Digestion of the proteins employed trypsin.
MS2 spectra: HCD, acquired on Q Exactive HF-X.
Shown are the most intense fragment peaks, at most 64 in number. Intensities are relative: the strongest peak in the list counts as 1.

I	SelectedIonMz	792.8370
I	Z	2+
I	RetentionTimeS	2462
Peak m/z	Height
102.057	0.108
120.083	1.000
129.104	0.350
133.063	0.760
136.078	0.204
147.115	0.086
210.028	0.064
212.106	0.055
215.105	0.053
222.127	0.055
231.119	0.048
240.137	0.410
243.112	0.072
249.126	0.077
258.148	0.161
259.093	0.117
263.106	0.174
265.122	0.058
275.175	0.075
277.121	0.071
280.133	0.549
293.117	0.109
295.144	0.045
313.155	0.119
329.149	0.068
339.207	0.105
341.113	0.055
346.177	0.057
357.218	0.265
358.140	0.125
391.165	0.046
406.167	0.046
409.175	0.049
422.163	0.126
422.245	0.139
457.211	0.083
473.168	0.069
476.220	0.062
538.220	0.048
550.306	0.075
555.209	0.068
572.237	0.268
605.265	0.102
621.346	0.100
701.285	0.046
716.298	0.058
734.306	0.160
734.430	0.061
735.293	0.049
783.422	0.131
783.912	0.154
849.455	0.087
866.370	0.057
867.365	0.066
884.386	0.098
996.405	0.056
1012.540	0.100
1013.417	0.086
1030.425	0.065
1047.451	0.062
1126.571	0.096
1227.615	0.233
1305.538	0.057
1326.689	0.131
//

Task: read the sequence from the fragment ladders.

The neutral mass is 1583.659 Da for the 2+ precursor at m/z 792.8370.

The y ladder begins at 19.018 (water plus a proton) and is read from the C-terminus:
y1 133.063: +114.045 = N
y2 280.133: +147.070 = F
y3 409.175: +129.042 = E
y4 538.220: +129.045 = E
y5 701.285: +163.065 = Y
Step from the final y ion to the whole peptide (MH+): 883.38 = a stretch of undetermined residues

The b series goes from the N-terminus, and its starting value is a proton (1.007):
b2 215.105: +214.098 = maybe D + V; order not shown
b3 329.149: +114.044 = N
b4 457.211: +128.062 = Q
b5 572.237: +115.026 = D
b ion 884.386: +312.149 = a stretch of undetermined residues
b ion 1047.451: +163.065 = Y
b ion 1305.538: +258.087 = possibly E + E
From the end of the b ladder to the whole peptide (MH+, less water): 261.12 = maybe F + N; order not shown

Result: {214.098}NQD{312.149}YEEFN, incomplete where a mass is shown.

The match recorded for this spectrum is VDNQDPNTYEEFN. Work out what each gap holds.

VD accounts for the 214.098 gap (calc. 214.095).
PNT accounts for the 312.149 gap (calc. 312.143).
The peptide's calculated mass is 1583.638 Da.

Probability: 0.99
Peak labels: imm(E) (102.057); imm(F) (120.083); y1 (133.063); imm(Y) (136.078); int(PN) (212.106); b2 (215.105); int(NQ) (243.112); int(EF-CO) (249.126); int(EE) (259.093); y2-NH3 (263.106); int(TY) (265.122); int(EF) (277.121); y2 (280.133); int(YE) (293.117); int(PNT-H2O) (295.144); int(PNT) (313.155); b3 (329.149); int(DNQ) (358.140); y3-H2O (391.165); int(EEF) (406.167); y3 (409.175); int(YEE) (422.163); b4 (457.211); int(DNQD) (473.168); int(PNTY) (476.220); y4 (538.220); b5-NH3 (555.209); b5 (572.237); int(PNTYE) (605.265); y5 (701.285); int(PNTYEE) (734.306); b8-H2O (866.370); b8-NH3 (867.365); b8 (884.386); y8-NH3 (996.405); b9-NH3 (1030.425); b9 (1047.451); b11 (1305.538)
Likely co-fragmented peptide: EKVTNYDLAQFQK (2+, m/z 792.42): y1 (147.115); b2 (258.148); y2 (275.175); b3 (357.218); y3 (422.245); y4 (550.306); y5 (621.346); y6 (734.430); y7 (849.455); y9 (1126.571); y10 (1227.615); y11 (1326.689)